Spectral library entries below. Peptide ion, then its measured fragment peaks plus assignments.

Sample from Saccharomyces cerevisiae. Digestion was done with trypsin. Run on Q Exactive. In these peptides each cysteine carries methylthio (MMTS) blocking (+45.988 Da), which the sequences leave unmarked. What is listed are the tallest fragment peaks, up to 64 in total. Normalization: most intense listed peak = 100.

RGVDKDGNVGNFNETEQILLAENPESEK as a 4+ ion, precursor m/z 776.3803
(215.137) 2
(227.174) 2
(240.097) 2
(242.148) 2
(244.093) 2
(258.160) 12
(270.181) 13
(286.154) 7
(313.222) 2
(324.115) 2
(343.174) 2
(359.156) 2 [DKD internal]
(363.186) 5 [y3]
(371.207) 26
(428.222) 2 [b4]
(432.244) 2
(442.276) 2
(449.242) 9
(470.269) 9
(472.219) 9
(527.294) 3
(531.323) 7
(556.774) 2 [b11^2+]
(557.267) 2
(589.280) 13 [y5]
(628.341) 2
(643.230) 2
(656.338) 8
(687.323) 2 [b13^2+]
(687.826) 3 [b13^2+ 13C]
(703.327) 9 [y6]
(727.891) 3
(743.396) 2
(751.852) 3 [b14^2+]
(752.344) 3
(767.378) 2
(772.270) 2
(794.372) 3
(800.422) 2
(802.376) 5 [b15^2+]
(832.362) 13 [y7]
(866.894) 3 [b16^2+]
(897.478) 100
(903.403) 23 [y8]
(922.419) 2 [b17-NH3^2+]
(930.925) 13 [b17^2+]
(965.455) 2
(979.473) 2
(987.467) 3 [b18^2+]
(987.969) 6 [b18^2+ 13C]
(1016.490) 18 [y9]
(1025.424) 3
(1026.504) 6
(1030.511) 3
(1083.540) 54
(1105.474) 3
(1108.517) 2
(1112.483) 2
(1129.571) 12 [y10]
(1169.472) 12
(1182.606) 18
(1244.639) 3
(1282.567) 5
(1368.685) 2
Confidence: confident

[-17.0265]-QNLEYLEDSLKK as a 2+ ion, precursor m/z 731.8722
(101.071) 16 [Imm-Q]
(102.055) 4 [Imm-E]
(120.081) 21
(129.066) 4
(129.102) 45 [y1-H2O]
(130.085) 10 [y1-NH3]
(136.075) 30 [Imm-Y]
(147.113) 16 [y1]
(171.149) 16
(175.119) 9
(183.075) 3
(187.107) 31
(187.143) 3
(199.144) 3
(199.179) 3
(201.124) 3 [SL internal]
(215.102) 8
(215.138) 8 [LE-CO internal]
(226.081) 3 [b2]
(227.101) 14
(229.118) 5
(239.112) 3
(242.148) 3
(243.133) 19 [LE internal]
(244.163) 3
(256.164) 15
(257.123) 4
(261.155) 5
(265.117) 4
(275.206) 11 [y2]
(279.133) 100
(282.143) 3
(294.143) 11
(311.170) 25 [a3]
(339.165) 39 [b3]
(341.251) 3
(343.162) 3
(371.190) 12
(372.193) 13
(423.186) 3
(424.218) 8
(451.181) 11 [b4-NH3]
(468.206) 32 [b4]
(475.319) 9 [y4]
(484.273) 3
(485.277) 5
(486.278) 8
(521.221) 4 [YLED internal]
(553.791) 5 [y9-H2O^2+]
(585.260) 3
(590.346) 13 [y5]
(631.272) 5 [b5]
(701.378) 5 [y6-H2O]
(719.390) 23 [y6]
(721.338) 3
(759.397) 8
(792.371) 10
(832.476) 38 [y7]
(914.833) 3
(920.494) 3
(995.538) 41 [y8]
(1124.572) 9 [y9]
(1125.561) 4
(1200.619) 7
Confidence: confident

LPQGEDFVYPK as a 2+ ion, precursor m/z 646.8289
(91.055) 4
(101.071) 15 [Imm-Q]
(101.107) 5 [Imm-K]
(102.055) 5 [Imm-E]
(110.071) 27
(115.087) 5
(120.081) 12 [Imm-F]
(129.066) 14
(129.102) 67 [y1-H2O]
(130.086) 15 [y1-NH3]
(136.075) 100 [Imm-Y]
(147.112) 23 [y1]
(159.113) 4
(175.119) 17
(183.149) 40 [a2]
(193.096) 32
(197.164) 5
(211.144) 24 [b2]
(212.102) 10
(221.091) 5
(226.117) 17 [PQ internal]
(226.154) 11 [y2-H2O]
(239.113) 9
(240.097) 34
(244.165) 56 [y2]
(258.145) 9
(276.154) 5
(277.116) 4
(327.130) 9
(375.230) 3
(378.141) 17
(396.152) 5
(407.227) 21 [y3]
(418.265) 12
(527.203) 3
(555.324) 10
(582.276) 4
(590.286) 29 [y10^2+]
(653.365) 5 [y5]
(656.369) 11
(692.368) 10
(693.371) 11
(713.857) 31
(771.385) 4
(773.348) 5
(792.372) 5
(801.401) 5
(807.392) 3
(808.395) 10
(828.419) 25
(830.388) 4
(850.340) 18
(936.429) 4
(937.431) 17 [y8-NH3]
(938.450) 3
(949.399) 15
(954.456) 23 [y8]
(991.474) 13
(1049.512) 11
(1050.525) 29
(1065.479) 10 [y9-NH3]
(1082.507) 13 [y9]
(1087.511) 4
(1163.605) 18
Confidence: confident